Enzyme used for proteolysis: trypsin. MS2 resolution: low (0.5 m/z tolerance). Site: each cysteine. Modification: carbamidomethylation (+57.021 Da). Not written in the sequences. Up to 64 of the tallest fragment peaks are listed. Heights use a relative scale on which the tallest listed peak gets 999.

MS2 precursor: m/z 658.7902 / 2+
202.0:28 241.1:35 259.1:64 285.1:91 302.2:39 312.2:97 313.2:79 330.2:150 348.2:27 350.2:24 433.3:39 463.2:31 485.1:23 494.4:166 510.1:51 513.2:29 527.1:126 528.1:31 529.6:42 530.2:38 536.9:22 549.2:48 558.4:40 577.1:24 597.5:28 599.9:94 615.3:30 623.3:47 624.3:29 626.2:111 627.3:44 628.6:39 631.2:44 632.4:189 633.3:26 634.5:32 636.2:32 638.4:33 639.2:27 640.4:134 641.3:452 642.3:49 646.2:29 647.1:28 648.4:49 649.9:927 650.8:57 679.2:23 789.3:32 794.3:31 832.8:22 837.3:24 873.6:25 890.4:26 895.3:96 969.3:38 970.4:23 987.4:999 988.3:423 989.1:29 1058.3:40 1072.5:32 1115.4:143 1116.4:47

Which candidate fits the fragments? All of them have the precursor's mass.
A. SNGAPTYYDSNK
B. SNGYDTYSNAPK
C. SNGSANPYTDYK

A, i.e. SNGAPTYYDSNK. The matched b and y ions number 17 for A, 11 for B and 8 for C.

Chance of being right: 0.99
What each peak is:
b2	202.0
b3-H2O	241.1
b3	259.1
a4	302.2
b4-H2O	312.2
b4 or y3-H2O	330.2
y3	348.2
y4	463.2
y8++	494.4
y11++	615.3
y5	626.2
y5 isotope	627.3
p-H2O++	649.9
y6	789.3
b8-NH3	837.3
y7	890.4
b9	969.3
y8	987.4
y8 isotope	988.3
y10	1115.4
y10 isotope	1116.4